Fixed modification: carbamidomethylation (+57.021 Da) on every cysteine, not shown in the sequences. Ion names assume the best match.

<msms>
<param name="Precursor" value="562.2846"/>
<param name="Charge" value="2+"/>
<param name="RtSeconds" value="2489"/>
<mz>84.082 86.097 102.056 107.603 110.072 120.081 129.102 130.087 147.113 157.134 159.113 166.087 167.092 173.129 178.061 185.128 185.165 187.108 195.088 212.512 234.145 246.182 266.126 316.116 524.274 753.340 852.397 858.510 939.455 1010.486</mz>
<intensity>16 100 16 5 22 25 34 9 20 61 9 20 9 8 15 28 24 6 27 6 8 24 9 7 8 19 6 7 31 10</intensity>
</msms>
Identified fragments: 147.113 -> y1+; 246.182 -> y2+; 524.274 -> y4+; 753.340 -> y6+; 852.397 -> y7+; 939.455 -> y8+; 1010.486 -> y9+; 185.128 -> b2+; 129.102 -> y1-H2O+; 130.087 -> y1-NH3+; 157.134 -> a2+; 159.113 -> internal SV-CO; 187.108 -> internal SV; 84.082 -> imm. K-NH3; 86.097 -> imm. L/I
First choice: LASVNDYDVK, probability 99%
Calculated monoisotopic mass: 1122.5557 Da
Error: -0.9 ppm
Bonds covered: 7 of 9
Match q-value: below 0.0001
Protein: Cupin domain-containing protein (F6W70_13995, A0AAD3X262)
Residues: 10-19
Order not shown by the fragments: N5-D6, Y7-D8

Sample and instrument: The sample was taken from Microbacterium sp. Sample details: strain: Viu2A. Proteins were digested with trypsin. Acquired on Q Exactive HF.